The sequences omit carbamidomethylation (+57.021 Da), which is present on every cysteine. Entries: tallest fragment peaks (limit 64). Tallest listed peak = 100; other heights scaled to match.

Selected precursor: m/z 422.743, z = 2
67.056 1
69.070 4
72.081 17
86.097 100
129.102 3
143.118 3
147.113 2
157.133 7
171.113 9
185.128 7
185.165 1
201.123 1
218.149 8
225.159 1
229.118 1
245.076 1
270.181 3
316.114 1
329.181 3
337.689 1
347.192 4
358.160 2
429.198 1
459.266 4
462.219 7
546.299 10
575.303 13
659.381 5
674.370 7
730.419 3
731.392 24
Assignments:
72.08	immonium V
86.10	immonium L/I
129.10	y1-H2O
143.12	a2
147.11	y1
171.11	b2
201.12	y2-NH3
218.15	y2
229.12	LD internal
245.08	DE internal
270.18	b3
316.11	DEA internal
329.18	y3-H2O
337.69	y6²⁺
347.19	y3
358.16	LDE internal
429.20	LDEA internal
462.22	y4
575.30	y5
674.37	y6
731.39	y7
Peptide matches: {"IGVLDEAK": "99%"}
Formula: C37H65N9O13 | Theoretical neutral mass: 843.4702 Da | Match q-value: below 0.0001 | Source protein: Small ribosomal subunit protein uS4 (NEZAVI_LOCUS1789, A0A9P0E1E5) | Residues: 85-92 | Order taken from the database: none
Likely interfering peptide: IAISGGGLR (2+, m/z 422.26): b2 185.13, y5 459.27, y6 546.30, y7 659.38, y8 730.42

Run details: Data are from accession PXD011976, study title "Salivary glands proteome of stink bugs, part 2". The biological source of the sample is Nezara viridula. The sample: material: salivary glands; sex and stage: mature female; extract: soluble protein extract, trypsin digest. The proteins were cleaved with trypsin. The spectra were recorded on Q Exactive Plus.